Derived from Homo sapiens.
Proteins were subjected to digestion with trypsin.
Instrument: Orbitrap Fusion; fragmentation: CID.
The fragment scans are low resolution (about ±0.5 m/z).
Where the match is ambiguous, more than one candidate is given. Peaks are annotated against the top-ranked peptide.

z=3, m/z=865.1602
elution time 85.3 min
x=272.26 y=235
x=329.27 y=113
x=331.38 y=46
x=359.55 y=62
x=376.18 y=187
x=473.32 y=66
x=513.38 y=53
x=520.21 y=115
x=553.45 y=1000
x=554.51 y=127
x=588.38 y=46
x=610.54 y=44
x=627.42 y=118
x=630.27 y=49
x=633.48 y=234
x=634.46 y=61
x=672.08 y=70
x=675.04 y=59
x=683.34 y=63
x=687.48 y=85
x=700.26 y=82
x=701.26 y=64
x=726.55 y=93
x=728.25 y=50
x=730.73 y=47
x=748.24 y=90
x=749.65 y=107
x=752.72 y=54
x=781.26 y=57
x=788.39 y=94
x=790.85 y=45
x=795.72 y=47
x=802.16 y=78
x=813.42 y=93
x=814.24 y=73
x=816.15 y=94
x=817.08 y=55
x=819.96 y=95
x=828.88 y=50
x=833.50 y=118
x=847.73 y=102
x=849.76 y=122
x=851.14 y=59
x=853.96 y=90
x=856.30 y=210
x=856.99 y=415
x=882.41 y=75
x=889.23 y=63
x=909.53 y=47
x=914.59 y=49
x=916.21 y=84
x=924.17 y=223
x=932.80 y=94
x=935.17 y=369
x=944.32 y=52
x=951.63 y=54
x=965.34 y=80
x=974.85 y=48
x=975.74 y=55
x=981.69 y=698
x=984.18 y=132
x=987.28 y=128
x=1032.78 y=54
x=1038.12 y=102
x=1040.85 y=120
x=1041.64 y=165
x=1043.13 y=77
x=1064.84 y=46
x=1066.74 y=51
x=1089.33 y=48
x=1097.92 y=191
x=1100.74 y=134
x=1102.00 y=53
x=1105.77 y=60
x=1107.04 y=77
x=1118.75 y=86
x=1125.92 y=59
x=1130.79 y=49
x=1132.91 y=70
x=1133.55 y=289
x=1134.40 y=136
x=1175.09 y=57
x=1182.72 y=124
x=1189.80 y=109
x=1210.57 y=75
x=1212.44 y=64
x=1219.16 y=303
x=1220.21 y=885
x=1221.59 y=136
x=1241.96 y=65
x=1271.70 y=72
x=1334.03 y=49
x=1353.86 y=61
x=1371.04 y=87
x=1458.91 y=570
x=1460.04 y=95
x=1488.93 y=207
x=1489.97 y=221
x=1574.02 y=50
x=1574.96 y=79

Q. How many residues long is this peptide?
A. Number of residues: 18.

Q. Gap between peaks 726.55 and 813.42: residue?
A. Measured gap 86.87 versus residue mass 87.03: a match to serine (S).

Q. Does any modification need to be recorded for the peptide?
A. Yes. To report: a TMT 6/10/11-plex tag on the N-terminus, methylthio (MMTS) blocking on C7, a TMT 6/10/11-plex tag on K13 and a TMT 6/10/11-plex tag on K18.

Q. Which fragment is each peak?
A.
329.27: b1
376.18: y1
513.38: b3
520.21: y3
553.45: y6^2+
627.42: b4
633.48: y4
634.46: y4 13C
687.48: b11^2+
726.55: b5
748.24: y5
781.26: y10^2+
813.42: b6
984.18: y14^2+
1097.92: y16^2+
1100.74: b17-H2O^2+
1105.77: y6
1133.55: y17^2+
1334.03: y8
1488.93: b12
1489.97: b12 13C

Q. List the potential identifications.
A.
* [+229.1629]-VALNVSC[+45.9877]ANLLDK[+229.1629]DIGSK[+229.1629], secure, 99%

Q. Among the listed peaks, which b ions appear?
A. b1, b3, b4, b5, b6, b11 and b12.

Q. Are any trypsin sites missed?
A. Count: 1. Location: after K13.